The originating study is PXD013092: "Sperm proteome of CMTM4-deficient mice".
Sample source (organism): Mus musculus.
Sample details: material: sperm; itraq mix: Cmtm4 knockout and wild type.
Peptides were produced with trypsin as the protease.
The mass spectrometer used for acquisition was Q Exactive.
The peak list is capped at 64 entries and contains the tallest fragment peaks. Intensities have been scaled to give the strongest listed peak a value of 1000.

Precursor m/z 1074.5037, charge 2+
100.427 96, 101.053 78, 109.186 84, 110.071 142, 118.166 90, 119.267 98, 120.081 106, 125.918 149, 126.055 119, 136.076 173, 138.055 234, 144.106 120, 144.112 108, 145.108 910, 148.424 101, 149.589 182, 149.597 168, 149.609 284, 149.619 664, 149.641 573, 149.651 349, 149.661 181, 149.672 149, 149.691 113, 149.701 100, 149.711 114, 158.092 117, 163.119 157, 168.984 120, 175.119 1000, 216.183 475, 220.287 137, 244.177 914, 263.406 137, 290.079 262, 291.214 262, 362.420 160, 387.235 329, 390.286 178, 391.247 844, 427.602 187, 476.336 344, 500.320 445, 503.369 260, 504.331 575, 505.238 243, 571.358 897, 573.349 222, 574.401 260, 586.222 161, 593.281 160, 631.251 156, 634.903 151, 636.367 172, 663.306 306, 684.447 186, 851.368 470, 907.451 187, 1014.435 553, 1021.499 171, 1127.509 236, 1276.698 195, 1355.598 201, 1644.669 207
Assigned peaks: y1 +R = 175.119, y4 +SNE = 505.238, y6 +GT = 663.306, y8 +GM = 851.368, y9 +Y = 1014.435, y10 +L = 1127.509, y12 +NN = 1355.598, y14 +C[Carbamidomethyl]E = 1644.669, b1 +[iTRAQ4plex]-V = 244.177, b2 +F = 391.247, b3 +I = 504.331, b6 +C[Carbamidomethyl]EN = 907.451, b7 +N = 1021.499, y1-NH3 = 158.092, a1 = 216.183, a3 = 476.336, internal C[Carbamidomethyl]E = 290.079, Imm-F = 120.081, Imm-Y = 136.076, cleaved tag = 145.108
Interpretation: [iTRAQ4plex]-VFIC[Carbamidomethyl]ENNLYGMGTSNER
Reliability: 0.99
Other contenders: none
Calculated mass: 2146.9898 Da; Error: +1.4 ppm; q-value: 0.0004; Species: Mus musculus; Peptide ends: one end was not made by the enzyme; Residues the ladder does not order: C4-E5, G10-M11, G12-T13, S14-E16